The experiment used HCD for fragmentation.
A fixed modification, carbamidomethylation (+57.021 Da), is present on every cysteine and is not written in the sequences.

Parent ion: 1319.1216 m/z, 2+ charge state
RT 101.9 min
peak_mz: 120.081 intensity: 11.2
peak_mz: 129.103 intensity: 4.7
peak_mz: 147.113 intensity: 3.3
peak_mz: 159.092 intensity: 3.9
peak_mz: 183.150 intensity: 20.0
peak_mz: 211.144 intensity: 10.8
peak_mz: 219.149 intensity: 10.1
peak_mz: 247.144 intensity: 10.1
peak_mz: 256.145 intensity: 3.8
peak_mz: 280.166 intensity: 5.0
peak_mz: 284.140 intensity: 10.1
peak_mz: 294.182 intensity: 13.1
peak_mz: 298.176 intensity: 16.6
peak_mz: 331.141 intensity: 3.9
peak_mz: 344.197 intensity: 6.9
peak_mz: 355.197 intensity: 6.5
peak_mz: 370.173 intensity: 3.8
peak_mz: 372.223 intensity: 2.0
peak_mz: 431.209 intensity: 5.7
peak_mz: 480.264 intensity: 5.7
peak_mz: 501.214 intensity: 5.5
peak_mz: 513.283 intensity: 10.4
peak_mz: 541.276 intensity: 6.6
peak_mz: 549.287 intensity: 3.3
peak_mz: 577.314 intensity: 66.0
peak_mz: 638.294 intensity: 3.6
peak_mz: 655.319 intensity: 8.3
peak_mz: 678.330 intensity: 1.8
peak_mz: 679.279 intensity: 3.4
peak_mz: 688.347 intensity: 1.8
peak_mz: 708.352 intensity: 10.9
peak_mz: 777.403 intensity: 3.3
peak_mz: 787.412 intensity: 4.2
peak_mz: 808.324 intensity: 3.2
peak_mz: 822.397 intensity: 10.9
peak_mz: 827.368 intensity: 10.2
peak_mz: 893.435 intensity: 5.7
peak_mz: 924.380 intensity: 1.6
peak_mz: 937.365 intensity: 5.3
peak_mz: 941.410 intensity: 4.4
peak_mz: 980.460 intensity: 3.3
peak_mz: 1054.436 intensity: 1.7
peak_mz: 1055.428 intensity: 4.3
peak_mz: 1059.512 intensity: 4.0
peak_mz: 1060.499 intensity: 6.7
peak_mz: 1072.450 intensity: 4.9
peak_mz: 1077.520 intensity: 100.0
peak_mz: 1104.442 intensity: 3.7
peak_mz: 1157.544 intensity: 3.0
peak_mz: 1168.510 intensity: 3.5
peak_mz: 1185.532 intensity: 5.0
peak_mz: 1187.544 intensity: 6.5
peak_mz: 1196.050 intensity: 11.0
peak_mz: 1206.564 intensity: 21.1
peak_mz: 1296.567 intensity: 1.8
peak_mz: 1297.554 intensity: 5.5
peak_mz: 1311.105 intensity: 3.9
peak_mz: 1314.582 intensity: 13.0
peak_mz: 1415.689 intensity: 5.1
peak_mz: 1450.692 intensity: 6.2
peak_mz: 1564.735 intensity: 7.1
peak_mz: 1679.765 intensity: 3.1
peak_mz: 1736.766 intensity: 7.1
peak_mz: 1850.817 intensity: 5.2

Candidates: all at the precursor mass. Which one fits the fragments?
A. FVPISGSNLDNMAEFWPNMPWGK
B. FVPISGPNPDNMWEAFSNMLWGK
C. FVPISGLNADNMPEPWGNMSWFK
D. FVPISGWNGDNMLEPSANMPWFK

D, peptide FVPISGWNGDNMLEPSANMPWFK.

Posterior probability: 99%
Peak assignments: 147.113 y1, 294.182 y2, 480.264 y3, 577.314 y4, 708.352 y5, 822.397 y6, 893.435 y7, 980.460 y8, 1077.520 y9, 1206.564 y10, 1450.692 y12, 1564.735 y13, 1679.765 y14, 1736.766 y15, 1850.817 y16, 1196.050 y21^2, 247.144 b2, 344.197 b3, 787.412 b7, 1187.544 b11, 129.103 y1-18, 1059.512 y9-18, 1060.499 y9-17, 219.149 a2, 183.150 int(PI-28), 211.144 int(PI), 256.145 int(PW-28), 280.166 int(PIS-18), 284.140 int(PW), 298.176 int(PIS), 331.141 int(SGW), 355.197 int(PISG), 370.173 int(PSAN), 431.209 int(PWF), 501.214 int(PSANM), 541.276 int(PISGW), 655.319 int(PISGWN), 120.081 imm F, 159.092 imm W